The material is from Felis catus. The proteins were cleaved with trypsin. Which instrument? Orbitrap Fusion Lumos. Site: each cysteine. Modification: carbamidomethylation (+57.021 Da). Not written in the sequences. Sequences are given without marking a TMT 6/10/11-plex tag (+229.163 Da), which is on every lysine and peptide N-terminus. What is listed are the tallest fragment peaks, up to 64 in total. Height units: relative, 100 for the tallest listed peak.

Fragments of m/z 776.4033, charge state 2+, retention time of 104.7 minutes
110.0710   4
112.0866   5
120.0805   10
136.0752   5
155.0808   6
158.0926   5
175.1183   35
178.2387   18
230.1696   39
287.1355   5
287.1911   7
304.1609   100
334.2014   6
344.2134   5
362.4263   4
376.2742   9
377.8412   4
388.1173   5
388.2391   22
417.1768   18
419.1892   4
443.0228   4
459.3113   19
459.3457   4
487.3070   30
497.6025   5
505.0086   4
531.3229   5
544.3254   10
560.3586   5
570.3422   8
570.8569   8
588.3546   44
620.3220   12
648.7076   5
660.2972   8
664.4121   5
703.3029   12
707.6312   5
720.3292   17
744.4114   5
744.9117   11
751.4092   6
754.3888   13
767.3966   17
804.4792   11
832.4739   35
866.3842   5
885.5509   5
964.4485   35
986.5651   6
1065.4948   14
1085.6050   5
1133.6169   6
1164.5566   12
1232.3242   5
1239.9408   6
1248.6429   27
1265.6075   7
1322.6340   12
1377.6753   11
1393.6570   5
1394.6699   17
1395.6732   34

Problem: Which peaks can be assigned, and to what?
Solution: {"y1 +R": 175.12, "y2 +E": 304.16, "y3 +D": 419.19, "y6 +PGF": 720.33, "y8 +PF": 964.45, "y9 +T": 1065.49, "y10 +V": 1164.56, "y11 +T": 1265.61, "b1 +G": 287.19, "b2 +T": 388.24, "b3 +V": 487.31, "b4 +T": 588.35, "b6 +PF": 832.47, "b9 +PGF": 1133.62, "b10 +D": 1248.64, "b11 +E": 1377.68, "y1-NH3": 158.09, "y2-NH3": 287.14, "y6-NH3": 703.30, "b4-H2O": 570.34, "a3": 459.31, "a4": 560.36, "a6": 804.48, "precursor-H2O²⁺": 767.40, "internal-PG": 155.08, "internal-PGFD": 417.18, "Imm-R-NH3": 112.09, "Imm-F": 120.08, "intact tag": 230.17}

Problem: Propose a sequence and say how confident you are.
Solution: GTVTPFPGFDER (prob. 0.99)

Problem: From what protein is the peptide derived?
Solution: Annexin (ANXA5, A0ABI7XV86), residues 9 to 20.

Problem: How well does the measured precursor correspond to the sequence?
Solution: With a calculated m/z of 776.4039, the error comes to -0.7 ppm.

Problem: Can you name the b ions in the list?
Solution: b1, b2, b3, b4, b6, b9, b10 and b11.

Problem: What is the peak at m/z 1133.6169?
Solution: m/z: 1133.6169 | Ion: b9 | Description: the first 9 residues (GTVTPFPGF), charge 1+